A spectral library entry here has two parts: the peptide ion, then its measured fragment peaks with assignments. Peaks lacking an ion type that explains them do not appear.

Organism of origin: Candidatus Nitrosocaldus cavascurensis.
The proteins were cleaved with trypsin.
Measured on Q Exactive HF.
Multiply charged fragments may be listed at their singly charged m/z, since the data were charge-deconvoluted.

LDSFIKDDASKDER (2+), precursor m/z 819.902
m_z=120.081 height=19 annotation=imm(F)
m_z=175.119 height=54 annotation=y1
m_z=207.113 height=19 annotation=int(SF-CO)
m_z=229.118 height=42 annotation=b2
m_z=235.108 height=26 annotation=int(SF)
m_z=242.186 height=16 annotation=int(IK)
m_z=298.140 height=36 annotation=b3-H2O
m_z=304.162 height=320 annotation=y2
m_z=316.150 height=81 annotation=b3
m_z=332.124 height=19 annotation=int(DSF-H2O)
m_z=348.191 height=11 annotation=int(SFI)
m_z=350.135 height=27 annotation=int(DSF)
m_z=419.188 height=22 annotation=y3
m_z=435.224 height=63 annotation=a4
m_z=445.208 height=77 annotation=b4-H2O
m_z=463.219 height=80 annotation=b4
m_z=548.309 height=34 annotation=a5
m_z=576.304 height=22 annotation=b5
m_z=634.316 height=26 annotation=y5
m_z=934.450 height=20 annotation=b8
m_z=935.406 height=238 annotation=y8
m_z=1046.476 height=12 annotation=y9-NH3
m_z=1063.502 height=398 annotation=y9
m_z=1176.586 height=165 annotation=y10
m_z=1317.636 height=27 annotation=b12-H2O
m_z=1323.654 height=63 annotation=y11
m_z=1335.644 height=88 annotation=b12
m_z=1392.669 height=29 annotation=y12-H2O
m_z=1410.687 height=350 annotation=y12
m_z=1525.714 height=58 annotation=y13
m_z=1638.798 height=999 annotation=p
Match confidence: 0.99

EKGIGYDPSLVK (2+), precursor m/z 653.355
m_z=129.102 height=999 annotation=y1-H2O
m_z=130.086 height=65 annotation=y1-NH3
m_z=136.076 height=299 annotation=imm(Y)
m_z=147.113 height=152 annotation=y1
m_z=240.134 height=334 annotation=b2-H2O
m_z=246.182 height=60 annotation=y2
m_z=258.145 height=56 annotation=b2
m_z=297.156 height=83 annotation=b3-H2O
m_z=298.176 height=65 annotation=int(PSL)
m_z=315.166 height=100 annotation=b3
m_z=397.245 height=59 annotation=int(PSLV)
m_z=410.240 height=51 annotation=b4-H2O
m_z=543.350 height=591 annotation=y5
m_z=745.353 height=44 annotation=b7-H2O
m_z=763.362 height=65 annotation=b7
m_z=878.463 height=355 annotation=y8
m_z=991.545 height=96 annotation=y9
m_z=1048.567 height=361 annotation=y10
m_z=1176.663 height=76 annotation=y11
Match confidence: 0.99